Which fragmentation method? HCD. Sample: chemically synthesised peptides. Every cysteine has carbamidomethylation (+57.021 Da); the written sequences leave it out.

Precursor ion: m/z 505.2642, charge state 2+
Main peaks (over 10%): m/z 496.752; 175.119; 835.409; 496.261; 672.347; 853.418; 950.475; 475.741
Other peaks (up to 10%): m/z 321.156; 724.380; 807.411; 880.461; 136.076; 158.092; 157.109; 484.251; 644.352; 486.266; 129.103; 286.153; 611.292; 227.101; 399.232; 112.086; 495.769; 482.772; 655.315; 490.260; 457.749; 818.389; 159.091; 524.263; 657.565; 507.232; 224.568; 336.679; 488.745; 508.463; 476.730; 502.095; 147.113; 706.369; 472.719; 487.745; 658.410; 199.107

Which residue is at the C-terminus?
Arginine (R).

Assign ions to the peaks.
  175.119 y1 +R
  524.263 y3 +WY
  611.292 y4 +S
  724.380 y5 +L
  853.418 y6 +E
  286.153 b2 +RE
  399.232 b3 +L
  486.266 b4 +S
  672.347 b5 +W
  336.679 b5^2
  835.409 b6 +Y
  157.109 y1-18
  158.092 y1-17
  321.156 y2-17
  507.232 y3-17
  706.369 y5-18
  655.315 b5-17
  818.389 b6-17
  644.352 a5
  807.411 a6
  496.261 precursor-18^2
  496.752 precursor-17^2
  112.086 immonium R-17
  136.076 immonium Y
  159.091 immonium W

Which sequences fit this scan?
1) RELSWYR - 0.99

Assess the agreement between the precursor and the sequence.
With a calculated m/z of 505.2643, the error comes to -0.3 ppm.

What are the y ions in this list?
y1, y3, y4, y5 and y6.

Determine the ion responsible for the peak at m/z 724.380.
Assignment for m/z 724.380: y5, i.e. the last 5 residues (LSWYR), charge 1+.

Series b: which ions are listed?
b2, b3, b4, b5 and b6.